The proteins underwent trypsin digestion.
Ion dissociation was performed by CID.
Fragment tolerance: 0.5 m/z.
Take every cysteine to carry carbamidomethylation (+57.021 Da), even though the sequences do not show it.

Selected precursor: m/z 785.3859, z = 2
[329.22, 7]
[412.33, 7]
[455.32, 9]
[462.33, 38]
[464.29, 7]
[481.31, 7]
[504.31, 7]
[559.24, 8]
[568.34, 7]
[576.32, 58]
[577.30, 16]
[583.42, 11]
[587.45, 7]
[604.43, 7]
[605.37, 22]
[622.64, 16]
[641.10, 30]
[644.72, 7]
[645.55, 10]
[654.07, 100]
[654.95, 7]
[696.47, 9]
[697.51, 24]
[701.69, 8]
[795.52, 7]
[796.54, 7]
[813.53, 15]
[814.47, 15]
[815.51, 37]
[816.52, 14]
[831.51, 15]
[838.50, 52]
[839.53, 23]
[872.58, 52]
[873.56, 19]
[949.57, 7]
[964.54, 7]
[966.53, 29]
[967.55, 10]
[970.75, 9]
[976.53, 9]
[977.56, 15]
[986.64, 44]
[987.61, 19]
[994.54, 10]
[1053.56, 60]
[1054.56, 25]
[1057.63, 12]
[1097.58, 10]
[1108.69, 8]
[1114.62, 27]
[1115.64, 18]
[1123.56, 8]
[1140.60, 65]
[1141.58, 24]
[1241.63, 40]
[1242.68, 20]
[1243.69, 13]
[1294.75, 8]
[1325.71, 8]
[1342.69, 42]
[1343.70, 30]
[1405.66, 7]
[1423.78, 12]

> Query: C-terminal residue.
That is lysine (K).

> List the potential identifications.
#1 INTTSSQVYNWEK (99%)

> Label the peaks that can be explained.
b3 329.22, b4-H2O 412.33, y3 462.33, y4-NH3 559.24, y4 576.32, y4 isotope 577.30, b6-NH3 587.45, b6 604.43, b8-H2O 813.53, b8 831.51, y6 838.50, y6 isotope 839.53, y7-NH3 949.57, y7 966.53, y7 isotope 967.55, b9-H2O 976.53, b9-NH3 977.56, b9 994.54, y8 1053.56, y8 isotope 1054.56, b10 1108.69, y9-NH3 1123.56, y9 1140.60, y9 isotope 1141.58, y10 1241.63, y10 isotope 1242.68, b11 1294.75, y11-NH3 1325.71, y11 1342.69, y11 isotope 1343.70, b12-H2O 1405.66, b12 1423.78

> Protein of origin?
Aconitate hydratase (acnA, Q6MIH9, Bdellovibrio bacteriovorus), residues 627 to 639.

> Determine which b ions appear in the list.
b3, b6, b8, b9, b10, b11 and b12.

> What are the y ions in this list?
y3, y4, y6, y7, y8, y9, y10 and y11.

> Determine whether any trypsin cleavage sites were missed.
The peptide contains none.